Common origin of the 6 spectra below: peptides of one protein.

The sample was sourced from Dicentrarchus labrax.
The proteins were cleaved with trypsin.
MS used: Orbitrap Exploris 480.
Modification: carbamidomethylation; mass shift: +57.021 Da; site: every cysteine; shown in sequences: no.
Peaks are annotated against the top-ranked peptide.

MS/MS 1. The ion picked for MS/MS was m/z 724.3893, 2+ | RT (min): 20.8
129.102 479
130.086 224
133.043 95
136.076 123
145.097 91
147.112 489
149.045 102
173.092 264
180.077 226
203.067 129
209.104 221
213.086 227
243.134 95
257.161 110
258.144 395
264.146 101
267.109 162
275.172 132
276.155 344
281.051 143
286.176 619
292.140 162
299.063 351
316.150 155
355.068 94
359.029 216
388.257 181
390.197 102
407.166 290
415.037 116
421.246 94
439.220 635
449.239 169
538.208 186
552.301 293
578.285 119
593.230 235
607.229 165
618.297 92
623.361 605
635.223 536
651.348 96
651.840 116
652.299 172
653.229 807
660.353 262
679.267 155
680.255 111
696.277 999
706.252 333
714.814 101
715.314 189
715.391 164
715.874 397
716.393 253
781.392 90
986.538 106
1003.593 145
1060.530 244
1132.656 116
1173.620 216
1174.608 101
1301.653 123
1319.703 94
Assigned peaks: 147.112 y1 +K, 275.172 y2 +Q, 388.257 y3 +L, 1003.593 y8, 623.361 y10++ +LE, 203.067 b2 +SD, 316.150 b3 +L, 1060.530 b9, 1173.620 b10 +L, 1301.653 b11 +Q, 651.348 b11++, 129.102 y1-H2O, 130.086 y1-NH3, 257.161 y2-H2O, 258.144 y2-NH3, 715.391 precursor-H2O++, 715.874 precursor-NH3++
Rank 1: SDLETTRKELQK - high, 99%

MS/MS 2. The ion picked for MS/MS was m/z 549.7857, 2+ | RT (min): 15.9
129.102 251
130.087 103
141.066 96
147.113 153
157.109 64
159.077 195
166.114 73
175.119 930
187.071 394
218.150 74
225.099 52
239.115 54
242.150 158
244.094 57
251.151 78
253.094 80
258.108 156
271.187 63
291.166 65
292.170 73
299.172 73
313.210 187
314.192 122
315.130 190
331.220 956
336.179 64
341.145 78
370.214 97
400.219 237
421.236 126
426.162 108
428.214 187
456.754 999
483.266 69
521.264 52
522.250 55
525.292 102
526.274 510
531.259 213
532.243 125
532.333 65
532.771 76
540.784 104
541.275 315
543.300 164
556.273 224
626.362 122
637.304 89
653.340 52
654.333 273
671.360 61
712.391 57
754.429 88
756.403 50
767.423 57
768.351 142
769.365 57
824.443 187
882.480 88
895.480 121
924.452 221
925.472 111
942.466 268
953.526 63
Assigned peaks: 175.119 y1 +R, 331.220 y2 +R, 543.300 y4 +PD, 671.360 y5 +Q, 336.179 y5++, 421.236 y7++ +GL, 456.754 y8++ +A, 187.071 b2 +GE, 258.108 b3 +A, 315.130 b4 +G, 428.214 b5 +L, 556.273 b6 +Q, 768.351 b8 +PD, 924.452 b9 +R, 157.109 y1-H2O, 313.210 y2-H2O, 314.192 y2-NH3, 525.292 y4-H2O, 526.274 y4-NH3, 654.333 y5-NH3, 767.423 y6-NH3, 824.443 y7-NH3, 895.480 y8-NH3, 159.077 a2, 400.219 a5, 540.784 precursor-H2O++, 541.275 precursor-NH3++, 242.150 int. LQ, 299.172 int. GLQ, 341.145 int. QPD
Rank 1: GEAGLQPDRR - high, 99%

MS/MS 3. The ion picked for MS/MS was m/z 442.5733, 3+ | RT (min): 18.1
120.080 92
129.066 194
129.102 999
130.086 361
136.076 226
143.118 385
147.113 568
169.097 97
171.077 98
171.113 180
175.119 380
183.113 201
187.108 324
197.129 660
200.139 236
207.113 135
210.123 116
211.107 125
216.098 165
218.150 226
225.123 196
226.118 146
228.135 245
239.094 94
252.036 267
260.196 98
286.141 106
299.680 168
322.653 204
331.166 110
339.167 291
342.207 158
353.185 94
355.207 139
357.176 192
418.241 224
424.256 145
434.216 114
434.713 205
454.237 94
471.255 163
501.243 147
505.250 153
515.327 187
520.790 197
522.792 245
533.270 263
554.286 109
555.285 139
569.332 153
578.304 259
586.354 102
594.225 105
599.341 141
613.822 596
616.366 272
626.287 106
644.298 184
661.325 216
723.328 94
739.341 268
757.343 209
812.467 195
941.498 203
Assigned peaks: 147.113 y1 +K, 218.150 y2 +A, 355.207 y3 +H, 569.332 y5 +TI, 812.467 y7 +DK, 941.498 y8 +E, 471.255 y8++, 520.790 y9++ +V, 578.304 y10++ +D, 613.822 y11++ +A, 171.113 b2 +VA, 286.141 b3 +D, 129.102 y1-H2O, 130.086 y1-NH3, 200.139 y2-H2O, 143.118 a2
Rank 1: VADVEDKTIHAK - high, 99%

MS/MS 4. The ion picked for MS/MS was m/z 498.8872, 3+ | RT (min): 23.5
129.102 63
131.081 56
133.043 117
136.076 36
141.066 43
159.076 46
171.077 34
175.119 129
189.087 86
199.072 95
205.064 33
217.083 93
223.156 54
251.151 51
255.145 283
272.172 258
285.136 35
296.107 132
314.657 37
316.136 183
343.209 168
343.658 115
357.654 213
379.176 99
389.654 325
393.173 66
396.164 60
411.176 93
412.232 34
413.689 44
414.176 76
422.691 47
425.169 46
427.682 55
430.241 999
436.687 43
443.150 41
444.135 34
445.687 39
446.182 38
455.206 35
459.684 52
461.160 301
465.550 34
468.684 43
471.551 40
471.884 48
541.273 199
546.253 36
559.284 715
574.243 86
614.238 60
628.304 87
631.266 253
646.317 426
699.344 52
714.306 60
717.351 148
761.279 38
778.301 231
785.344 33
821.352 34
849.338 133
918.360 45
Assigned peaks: 175.119 y1 +R, 272.172 y2 +P, 343.209 y3 +A, 430.241 y4 +S, 559.284 y5 +E, 646.317 y6 +S, 717.351 y7 +A, 461.160 b3 +CYH, 574.243 b4 +I, 631.266 b5 +G, 316.136 b5++, 778.301 b6 +M(ox), 389.654 b6++, 849.338 b7 +A, 425.169 b7++, 468.684 b8++ +S, 255.145 y2-NH3, 412.232 y4-H2O, 541.273 y5-H2O, 628.304 y6-H2O, 314.657 y6-H2O++, 699.344 y7-H2O, 443.150 b3-H2O, 714.306 b6-CH4SO, 785.344 b7-CH4SO, 918.360 b8-H2O, 459.684 b8-H2O++, 133.043 a1, 296.107 a2, 546.253 a4, 131.081 int. AS-CO, 141.066 int. AS-H2O, 159.076 int. AS, 189.087 int. SE-CO, 199.072 int. SE-H2O, 205.064 int. GM(ox), 217.083 int. SE, 223.156 int. HI-CO, 251.151 int. HI, 455.206 int. HIGM(ox), 136.076 immonium Y
Rank 1: CYHIGM(ox)ASESAPR - high, 99%

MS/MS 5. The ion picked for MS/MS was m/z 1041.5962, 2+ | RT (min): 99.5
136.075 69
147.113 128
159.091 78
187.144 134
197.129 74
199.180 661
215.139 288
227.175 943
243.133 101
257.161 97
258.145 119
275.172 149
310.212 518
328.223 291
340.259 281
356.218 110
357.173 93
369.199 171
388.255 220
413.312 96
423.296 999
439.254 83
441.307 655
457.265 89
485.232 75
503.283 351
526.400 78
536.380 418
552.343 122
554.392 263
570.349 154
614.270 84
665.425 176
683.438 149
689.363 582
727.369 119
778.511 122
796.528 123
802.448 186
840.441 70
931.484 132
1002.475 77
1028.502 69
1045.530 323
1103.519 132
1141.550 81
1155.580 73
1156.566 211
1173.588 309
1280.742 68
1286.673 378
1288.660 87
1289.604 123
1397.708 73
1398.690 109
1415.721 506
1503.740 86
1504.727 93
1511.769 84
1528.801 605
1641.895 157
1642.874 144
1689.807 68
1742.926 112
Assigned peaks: 147.113 y1 +K, 275.172 y2 +Q, 388.255 y3 +L, 503.283 y4 +D, 689.363 y5 +W, 802.448 y6 +I, 931.484 y7 +E, 1045.530 y8 +N, 1173.588 y9 +Q, 1286.673 y10 +L, 1415.721 y11 +E, 1528.801 y12 +I, 1641.895 y13 +I, 1742.926 y14 +T, 227.175 b2 +II, 340.259 b3 +L, 441.307 b4 +T, 554.392 b5 +I, 1280.742 b11, 257.161 y2-H2O, 258.145 y2-NH3, 1028.502 y8-NH3, 1155.580 y9-H2O, 1156.566 y9-NH3, 1397.708 y11-H2O, 1398.690 y11-NH3, 1511.769 y12-NH3, 423.296 b4-H2O, 536.380 b5-H2O, 778.511 b7-H2O, 199.180 a2, 413.312 a4, 526.400 a5, 187.144 int. LT-CO, 197.129 int. LT-H2O, 215.139 int. LT, 243.133 int. IE, 310.212 int. ILT-H2O, 328.223 int. ILT, 356.218 int. IIE, 457.265 int. TIIE, 485.232 int. ELQN, 159.091 immonium W
Rank 1: IILTIIELQNEIWDLQK - high, 99%

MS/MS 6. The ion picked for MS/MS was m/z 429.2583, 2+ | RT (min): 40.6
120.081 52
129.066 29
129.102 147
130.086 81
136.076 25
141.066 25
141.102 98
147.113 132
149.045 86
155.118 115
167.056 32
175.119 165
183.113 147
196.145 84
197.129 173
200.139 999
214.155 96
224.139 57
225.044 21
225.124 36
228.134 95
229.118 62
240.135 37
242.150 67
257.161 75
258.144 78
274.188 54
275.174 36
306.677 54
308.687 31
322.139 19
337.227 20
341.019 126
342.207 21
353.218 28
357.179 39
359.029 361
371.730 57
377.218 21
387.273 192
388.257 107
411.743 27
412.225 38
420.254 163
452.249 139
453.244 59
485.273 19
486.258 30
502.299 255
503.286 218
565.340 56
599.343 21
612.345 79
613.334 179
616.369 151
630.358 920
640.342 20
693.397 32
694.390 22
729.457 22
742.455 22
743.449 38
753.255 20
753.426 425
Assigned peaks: 147.113 y1 +K, 275.174 y2 +Q, 388.257 y3 +L, 503.286 y4 +D, 616.369 y5 +L, 308.687 y5++, 729.457 y6 +L, 242.150 b2 +QL, 129.102 y1-H2O, 130.086 y1-NH3, 257.161 y2-H2O, 258.144 y2-NH3, 485.273 y4-H2O, 486.258 y4-NH3, 599.343 y5-NH3, 224.139 b2-H2O, 225.124 b2-NH3, 337.227 b3-H2O, 452.249 b4-H2O, 565.340 b5-H2O, 693.397 b6-H2O, 694.390 b6-NH3, 214.155 a2, 420.254 precursor-H2O++, 357.179 int. DLQ
Rank 1: QLLDLQK - high, 99%

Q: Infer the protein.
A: B30.2/SPRY domain-containing protein (si:ch211-14a17.10, A0A8P4GA14).